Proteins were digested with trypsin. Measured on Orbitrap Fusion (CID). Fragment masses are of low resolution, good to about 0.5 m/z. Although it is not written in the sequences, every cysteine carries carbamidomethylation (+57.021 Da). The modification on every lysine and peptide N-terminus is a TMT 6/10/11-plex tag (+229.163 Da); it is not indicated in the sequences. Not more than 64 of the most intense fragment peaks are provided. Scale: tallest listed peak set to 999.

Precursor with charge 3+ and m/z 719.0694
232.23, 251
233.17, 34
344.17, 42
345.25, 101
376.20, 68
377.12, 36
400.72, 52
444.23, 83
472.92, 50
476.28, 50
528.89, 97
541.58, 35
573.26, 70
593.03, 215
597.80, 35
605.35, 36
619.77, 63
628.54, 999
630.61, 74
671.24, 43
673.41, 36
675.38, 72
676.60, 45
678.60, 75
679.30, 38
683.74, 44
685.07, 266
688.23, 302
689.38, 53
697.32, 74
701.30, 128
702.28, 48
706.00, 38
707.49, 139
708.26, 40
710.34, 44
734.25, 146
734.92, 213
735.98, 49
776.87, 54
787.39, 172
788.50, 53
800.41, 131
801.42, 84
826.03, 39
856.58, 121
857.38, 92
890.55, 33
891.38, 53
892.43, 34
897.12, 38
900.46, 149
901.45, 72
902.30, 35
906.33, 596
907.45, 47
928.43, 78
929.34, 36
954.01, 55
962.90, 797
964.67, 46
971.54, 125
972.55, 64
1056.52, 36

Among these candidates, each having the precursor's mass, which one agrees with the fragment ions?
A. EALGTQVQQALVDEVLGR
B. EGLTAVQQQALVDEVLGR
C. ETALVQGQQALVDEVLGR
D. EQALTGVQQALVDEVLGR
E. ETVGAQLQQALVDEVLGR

Candidate B.

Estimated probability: 99%
Annotated peaks: 232.23: y2 | 345.25: y3 | 444.23: y4 | 528.89: b8++ | 573.26: y5 | 593.03: b9++ | 628.54: b10++ | 671.24: y6-NH3 | 685.07: b11++ | 688.23: y6 | 689.38: y6 iso1 | 701.30: b5 | 702.28: b5 iso1 | 734.92: b12++ | 787.39: y7 | 788.50: y7 iso1 | 800.41: b6 | 801.42: b6 iso1 | 856.58: b14++ | 900.46: y8 | 901.45: y8 iso1 | 906.33: b15++ | 928.43: b7 | 929.34: b7 iso1 | 962.90: b16++ | 971.54: y9 | 972.55: y9 iso1 | 1056.52: b8